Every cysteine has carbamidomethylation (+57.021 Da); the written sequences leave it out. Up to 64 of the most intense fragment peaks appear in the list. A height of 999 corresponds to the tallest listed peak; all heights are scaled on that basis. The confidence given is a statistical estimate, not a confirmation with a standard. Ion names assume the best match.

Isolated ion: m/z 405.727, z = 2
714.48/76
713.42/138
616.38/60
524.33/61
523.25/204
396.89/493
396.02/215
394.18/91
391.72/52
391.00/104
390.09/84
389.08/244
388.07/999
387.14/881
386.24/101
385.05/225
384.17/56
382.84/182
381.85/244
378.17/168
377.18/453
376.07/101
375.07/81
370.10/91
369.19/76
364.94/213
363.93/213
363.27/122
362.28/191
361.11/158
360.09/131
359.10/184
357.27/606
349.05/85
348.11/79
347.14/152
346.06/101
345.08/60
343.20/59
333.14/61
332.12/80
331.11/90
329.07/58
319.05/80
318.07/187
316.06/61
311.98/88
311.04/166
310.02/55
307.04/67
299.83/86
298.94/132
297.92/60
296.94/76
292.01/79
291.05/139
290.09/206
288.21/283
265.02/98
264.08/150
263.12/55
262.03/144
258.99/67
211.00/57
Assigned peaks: 288.21 = y2+ +LR, 616.38 = y5+ +QAE, 713.42 = y6+ +P, 357.27 = y6++, 394.18 = b4+, 523.25 = b5+ +E, 377.18 = b4-NH3+, 396.89 = p-H2O++, 524.33 = b5+ iso1, 714.48 = y6+ iso1
Proposed peptide: PPQAELR (fairly high)
Formula: C35H59N11O11
Explained intensity: 24%
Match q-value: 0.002
Protein's organism: Mus musculus
Order not shown by the fragments: Q3-A4, L6-R7

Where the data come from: This sample is of Mus musculus origin. Experimental condition: strain: Neuro2a; material: cells; treatment: biotin; extract: streptavidin pull-down, SDS-PAGE gel slice, in-gel trypsin digest; method: nanoLC C18, LTQ-Orbitrap Velos Pro, data-dependent CID. The protease here was trypsin. Fragments were measured at unit resolution, so match them within 0.5 m/z.